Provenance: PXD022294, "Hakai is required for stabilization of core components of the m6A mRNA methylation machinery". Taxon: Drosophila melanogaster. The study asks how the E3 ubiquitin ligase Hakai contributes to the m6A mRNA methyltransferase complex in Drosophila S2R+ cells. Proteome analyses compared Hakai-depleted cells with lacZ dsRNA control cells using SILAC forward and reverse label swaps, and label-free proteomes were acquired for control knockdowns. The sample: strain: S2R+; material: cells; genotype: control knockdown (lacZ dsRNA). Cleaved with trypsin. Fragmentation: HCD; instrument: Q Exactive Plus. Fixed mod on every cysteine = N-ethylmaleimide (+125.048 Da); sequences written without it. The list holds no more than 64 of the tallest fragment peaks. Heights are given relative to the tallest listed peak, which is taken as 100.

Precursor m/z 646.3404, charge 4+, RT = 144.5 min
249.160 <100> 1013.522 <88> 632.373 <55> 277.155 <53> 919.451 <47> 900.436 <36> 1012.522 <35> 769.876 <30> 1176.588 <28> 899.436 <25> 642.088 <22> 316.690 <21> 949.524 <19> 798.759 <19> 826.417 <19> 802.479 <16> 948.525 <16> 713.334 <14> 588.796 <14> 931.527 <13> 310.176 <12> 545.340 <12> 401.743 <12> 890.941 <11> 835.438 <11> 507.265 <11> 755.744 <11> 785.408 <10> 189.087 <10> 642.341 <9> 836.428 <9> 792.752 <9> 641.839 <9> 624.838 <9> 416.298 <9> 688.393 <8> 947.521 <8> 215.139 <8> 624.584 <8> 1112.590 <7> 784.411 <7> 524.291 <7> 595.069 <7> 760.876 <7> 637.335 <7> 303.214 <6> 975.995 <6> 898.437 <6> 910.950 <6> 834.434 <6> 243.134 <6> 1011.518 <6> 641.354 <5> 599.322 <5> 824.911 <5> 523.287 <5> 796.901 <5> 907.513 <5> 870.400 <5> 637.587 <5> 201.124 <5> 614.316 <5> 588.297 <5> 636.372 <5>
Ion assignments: 189.087 (b2); 201.124 (internal IS); 215.139 (internal EL-CO); 243.134 (internal EL); 249.160 (y6³⁺); 303.214 (y2); 316.690 (y5²⁺); 401.743 (y7²⁺); 416.298 (y3); 545.340 (y4); 599.322 (y20⁴⁺); 624.584 (y21⁴⁺); 624.838 (y21⁴⁺ iso1); 632.373 (y5); 641.839 (parent-H2O⁴⁺); 642.088 (parent-NH3⁴⁺); 642.341 (parent-NH3⁴⁺ iso1); 688.393 (y17³⁺); 713.334 (b12²⁺); 755.744 (y19³⁺); 760.876 (b13-H2O²⁺); 769.876 (b13²⁺); 798.759 (y20³⁺); 802.479 (y7); 826.417 (b14²⁺); 890.941 (b15²⁺); 919.451 (b16²⁺); 931.527 (y8); 975.995 (b17²⁺)
Ranked matches:
  STESDHLIQREELLQ(+0.98)GISEIKR: 99%
Calculated mass: 2581.3348 Da
Share of listed intensity explained: 51%
Bonds covered: 13 of 21
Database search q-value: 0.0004
Measured neutral mass: 2581.332 Da